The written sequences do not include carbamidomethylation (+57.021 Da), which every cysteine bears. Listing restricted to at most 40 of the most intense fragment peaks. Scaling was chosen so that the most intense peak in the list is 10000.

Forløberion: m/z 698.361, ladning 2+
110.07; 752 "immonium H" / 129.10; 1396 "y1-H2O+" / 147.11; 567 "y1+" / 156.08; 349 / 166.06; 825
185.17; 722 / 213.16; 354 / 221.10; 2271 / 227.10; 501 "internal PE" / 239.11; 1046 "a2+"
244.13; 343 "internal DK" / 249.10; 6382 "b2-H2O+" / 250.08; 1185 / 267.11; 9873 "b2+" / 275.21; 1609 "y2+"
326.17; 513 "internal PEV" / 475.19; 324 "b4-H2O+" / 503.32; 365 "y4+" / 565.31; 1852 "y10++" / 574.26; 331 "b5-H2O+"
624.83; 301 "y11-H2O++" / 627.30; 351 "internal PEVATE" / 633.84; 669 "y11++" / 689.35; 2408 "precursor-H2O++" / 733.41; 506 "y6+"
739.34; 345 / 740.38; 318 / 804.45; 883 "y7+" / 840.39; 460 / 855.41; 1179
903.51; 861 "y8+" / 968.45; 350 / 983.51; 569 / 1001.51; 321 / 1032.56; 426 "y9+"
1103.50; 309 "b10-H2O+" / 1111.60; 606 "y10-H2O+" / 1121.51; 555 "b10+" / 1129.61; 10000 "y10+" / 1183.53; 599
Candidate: EHPEVATELDKK
Probability: 99%
Chemical formula: C60H98N16O22
Intensity explained: 82%
Protein's organism: Photorhabdus laumondii
Observed mass: 1394.707 Da

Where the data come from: Biological source: Photorhabdus laumondii. The proteins had been digested by trypsin. MS/MS acquired on Q Exactive.